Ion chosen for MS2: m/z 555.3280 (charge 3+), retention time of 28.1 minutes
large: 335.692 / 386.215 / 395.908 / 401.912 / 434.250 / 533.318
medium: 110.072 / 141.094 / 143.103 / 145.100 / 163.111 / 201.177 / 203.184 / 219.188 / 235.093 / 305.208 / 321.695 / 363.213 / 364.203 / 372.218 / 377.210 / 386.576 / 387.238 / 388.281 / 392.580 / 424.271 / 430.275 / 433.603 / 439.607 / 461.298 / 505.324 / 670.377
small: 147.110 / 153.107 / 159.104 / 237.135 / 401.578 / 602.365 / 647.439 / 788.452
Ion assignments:
434.250 → b1
533.318 → b2
335.692 → b3++
386.215 → b4++
305.208 → intact tag
377.210 → b4-H2O++
110.072 → immonium H
505.324 → a2
235.093 → y2
670.377 → b3
602.365 → b5++
237.135 → int VH
647.439 → int TK[iTRAQ8plex]I
Best match: [iTRAQ8plex]-EVHTK[iTRAQ8plex]IISE (confidence 0.98)
Formula: C60[13C]14H126N18[15N]2O22 | Share of listed intensity explained: 47% | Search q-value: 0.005 | Residues whose order the peaks leave open: S8-E9

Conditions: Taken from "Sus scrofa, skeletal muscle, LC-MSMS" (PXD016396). The material is from Sus scrofa domesticus. The digesting enzyme was trypsin. Precursors were fragmented using HCD; instrument: Orbitrap Fusion.